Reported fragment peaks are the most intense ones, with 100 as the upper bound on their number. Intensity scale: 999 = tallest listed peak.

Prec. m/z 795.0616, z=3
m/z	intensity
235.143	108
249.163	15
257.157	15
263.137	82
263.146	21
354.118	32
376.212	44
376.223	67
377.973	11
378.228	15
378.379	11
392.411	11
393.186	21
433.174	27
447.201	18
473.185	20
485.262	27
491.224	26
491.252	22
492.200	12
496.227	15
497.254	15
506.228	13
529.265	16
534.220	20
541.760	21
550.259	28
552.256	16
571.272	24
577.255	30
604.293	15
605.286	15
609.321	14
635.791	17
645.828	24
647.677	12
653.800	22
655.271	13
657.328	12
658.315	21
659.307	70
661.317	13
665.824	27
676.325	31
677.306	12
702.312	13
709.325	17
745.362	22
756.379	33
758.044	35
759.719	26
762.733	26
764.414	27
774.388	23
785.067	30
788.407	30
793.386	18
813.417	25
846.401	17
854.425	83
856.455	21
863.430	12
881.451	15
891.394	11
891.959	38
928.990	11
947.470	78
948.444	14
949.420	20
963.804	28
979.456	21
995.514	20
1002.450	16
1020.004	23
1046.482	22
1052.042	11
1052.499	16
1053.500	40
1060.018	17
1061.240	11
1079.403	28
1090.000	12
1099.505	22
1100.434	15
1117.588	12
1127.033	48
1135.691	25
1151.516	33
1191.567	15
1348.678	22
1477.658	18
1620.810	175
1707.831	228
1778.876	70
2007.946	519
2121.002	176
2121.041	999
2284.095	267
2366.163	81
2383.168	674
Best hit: VYLDNASTTAMRPEVVQEMTK
Confidence: 0.90
Calculated mass: 2382.1559 Da
Precursor mass error: +3.0 ppm
Intensity explained: 66%
Cleavages seen: 7 of 20
Order not fixed by the main ion series: T8-K21
Peak labels: 2121.041 y19; 2383.168 precursor; 2007.946 y18; 2284.095 y20; 1707.831 y15; 1620.810 y14; 235.143 a2; 854.425 y15++; 263.137 b2; 659.307 b6-NH3; 1778.876 y16; 376.223 b3; 676.325 b6; 665.824 y11-NH3++; 491.224 y4-NH3; 491.252 b4; 653.800 b12-NH3++; 745.362 b7-H2O; 658.315 b6-H2O; 846.401 b8-H2O; 1052.499 y19-NH3++; 605.286 b5; 948.444 b9-NH3; 506.228 internal-YLDN

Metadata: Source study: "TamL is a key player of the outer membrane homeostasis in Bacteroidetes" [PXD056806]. The specimen is from Flavobacterium johnsoniae. Digestion: trypsin. Mass spectrometer: timsTOF Pro.